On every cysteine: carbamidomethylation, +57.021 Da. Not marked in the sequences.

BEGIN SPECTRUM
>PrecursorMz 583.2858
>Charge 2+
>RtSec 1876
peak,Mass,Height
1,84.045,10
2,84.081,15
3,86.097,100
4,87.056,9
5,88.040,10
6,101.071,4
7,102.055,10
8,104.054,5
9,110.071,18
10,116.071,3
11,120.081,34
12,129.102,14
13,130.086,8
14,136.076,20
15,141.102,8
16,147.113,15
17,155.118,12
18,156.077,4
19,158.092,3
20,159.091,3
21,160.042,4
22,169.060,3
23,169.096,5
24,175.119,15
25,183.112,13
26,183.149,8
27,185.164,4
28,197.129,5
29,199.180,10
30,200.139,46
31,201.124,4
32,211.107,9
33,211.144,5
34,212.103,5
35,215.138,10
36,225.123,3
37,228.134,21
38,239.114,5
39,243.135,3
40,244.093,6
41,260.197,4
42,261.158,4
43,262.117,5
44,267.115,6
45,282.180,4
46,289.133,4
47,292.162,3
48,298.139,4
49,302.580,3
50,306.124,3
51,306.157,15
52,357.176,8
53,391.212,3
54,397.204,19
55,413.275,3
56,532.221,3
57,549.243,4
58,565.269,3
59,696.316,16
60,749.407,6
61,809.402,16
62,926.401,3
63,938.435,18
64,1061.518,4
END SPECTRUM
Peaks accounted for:
m/z 175.12: y1 +R
m/z 306.16: y2 +M
m/z 549.24: y4 +NE
m/z 696.32: y5 +F
m/z 809.40: y6 +L
m/z 938.44: y7 +E
m/z 228.13: b2 +NL
m/z 357.18: b3 +E
m/z 158.09: y1-NH3
m/z 289.13: y2-NH3
m/z 532.22: y4-NH3
m/z 211.11: b2-NH3
m/z 87.06: a1
m/z 200.14: a2
m/z 215.14: int LE-CO
m/z 225.12: int LE-H2O
m/z 243.14: int LE
m/z 244.09: int NE
m/z 261.16: int LF
m/z 262.12: int FN
m/z 84.05: imm. E-H2O
m/z 86.10: imm. L/I
m/z 102.06: imm. E
m/z 104.05: imm. M
m/z 120.08: imm. F
Peptide: NLELFNEMR
Probability: 0.99
Modified residues: none
Formula: C50H80N14O16S
Precursor error: -2.3 ppm
Source protein: glutamate--tRNA ligase (PF3D7_1349200, Q8IDK7)
Residues: 432-440
Taxon: Plasmodium falciparum

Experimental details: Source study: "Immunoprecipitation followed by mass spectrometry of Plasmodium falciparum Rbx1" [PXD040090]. Source species: Plasmodium falciparum 3D7. Experimental condition: genotype: episomal PfRbx1-myc expression; treatment: Myc-Trap immunoprecipitation; extract: anti-Myc immunoprecipitate eluate. Protease: trypsin. Mass spectrometer Q Exactive HF, fragmentation HCD.